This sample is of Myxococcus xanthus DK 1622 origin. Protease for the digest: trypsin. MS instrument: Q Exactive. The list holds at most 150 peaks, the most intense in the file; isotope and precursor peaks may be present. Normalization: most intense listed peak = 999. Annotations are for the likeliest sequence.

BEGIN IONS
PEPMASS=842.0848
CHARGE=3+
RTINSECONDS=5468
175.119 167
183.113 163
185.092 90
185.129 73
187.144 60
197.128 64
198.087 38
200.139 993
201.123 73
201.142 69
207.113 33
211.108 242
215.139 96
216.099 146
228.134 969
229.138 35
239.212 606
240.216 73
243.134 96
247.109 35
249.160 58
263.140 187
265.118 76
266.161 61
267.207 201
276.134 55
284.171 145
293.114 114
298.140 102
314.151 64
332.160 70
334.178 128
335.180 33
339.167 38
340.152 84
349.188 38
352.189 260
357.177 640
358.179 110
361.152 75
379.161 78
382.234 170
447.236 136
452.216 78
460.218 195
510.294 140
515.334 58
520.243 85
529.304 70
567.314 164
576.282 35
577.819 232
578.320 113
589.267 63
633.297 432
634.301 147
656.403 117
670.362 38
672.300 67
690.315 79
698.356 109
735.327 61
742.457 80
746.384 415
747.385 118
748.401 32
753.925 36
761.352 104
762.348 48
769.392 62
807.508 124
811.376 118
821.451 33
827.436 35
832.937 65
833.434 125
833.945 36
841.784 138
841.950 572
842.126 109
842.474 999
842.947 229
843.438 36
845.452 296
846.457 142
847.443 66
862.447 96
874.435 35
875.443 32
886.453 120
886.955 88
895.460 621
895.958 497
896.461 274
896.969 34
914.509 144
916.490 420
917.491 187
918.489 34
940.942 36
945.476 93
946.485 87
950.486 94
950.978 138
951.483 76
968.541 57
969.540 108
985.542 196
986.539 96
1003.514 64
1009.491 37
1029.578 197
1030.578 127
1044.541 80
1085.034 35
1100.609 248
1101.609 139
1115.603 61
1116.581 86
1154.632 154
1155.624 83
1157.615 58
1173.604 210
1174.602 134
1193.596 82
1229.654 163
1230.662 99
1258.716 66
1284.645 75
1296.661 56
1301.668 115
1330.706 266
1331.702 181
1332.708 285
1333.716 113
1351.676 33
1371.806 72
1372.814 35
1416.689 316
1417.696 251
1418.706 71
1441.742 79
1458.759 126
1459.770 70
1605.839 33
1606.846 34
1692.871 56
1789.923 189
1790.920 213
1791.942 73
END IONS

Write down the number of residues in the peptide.
Number of residues: 22.

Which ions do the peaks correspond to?
284.17,y2 +HK
447.24,y3 +Y
576.28,y4 +E
633.30,y5 +G
746.38,y6 +L
845.45,y7 +V
916.49,y8 +A
1029.58,y9 +L
1100.61,y10 +A
1229.65,y11 +E
1330.71,y12 +T
1458.76,y13 +Q
1605.84,y14 +F
1692.87,y15 +S
1789.92,y16 +P
895.46,y16^2
228.13,b2 +NL
357.18,b3 +E
520.24,b4 +Y
735.33,b6 +SQ
266.16,y2-18
827.44,y7-18
1441.74,y13-17
886.45,y16-18^2
950.49,y17-18^2
950.98,y17-17^2
211.11,b2-17
339.17,b3-18
340.15,b3-17
589.27,b5-18
200.14,a2
185.09,internal PS
185.13,internal AL
198.09,internal SQ-18
215.14,internal LE-28
216.10,internal SQ
243.13,internal LE
265.12,internal EY-28
276.13,internal FQ
293.11,internal EY
314.15,internal PSF-18
332.16,internal PSF
361.15,internal YSQ-18
379.16,internal YSQ
460.22,internal QPSF
690.32,internal PSFQTE
201.14,a2 isotope
229.14,b2 isotope
358.18,b3 isotope
634.30,y5 isotope
747.39,y6 isotope
846.46,y7 isotope
886.96,y16-18^2 isotope
895.96,y16^2 isotope
896.46,y16^2 2nd isotope
896.97,y16^2 3rd isotope
917.49,y8 isotope
918.49,y8 2nd isotope
951.48,y17-17^2 isotope
1030.58,y9 isotope
1101.61,y10 isotope
1230.66,y11 isotope
1331.70,y12 isotope
1332.71,y12 2nd isotope
1333.72,y12 3rd isotope
1459.77,y13 isotope
1606.85,y14 isotope
1790.92,y16 isotope

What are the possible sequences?
NLEYSQPSFQTEALAVLGEYHK [99%]

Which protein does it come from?
Peptidase, M16 (Pitrilysin) family (MXAN_2092, Q1DAK2), residues 141 to 162.

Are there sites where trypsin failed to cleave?
There are none.

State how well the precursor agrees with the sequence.
Against the calculated m/z of 842.0833, the error is +1.7 ppm.

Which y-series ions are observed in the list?
y2, y3, y4, y5, y6, y7, y8, y9, y10, y11, y12, y13, y14, y15 and y16.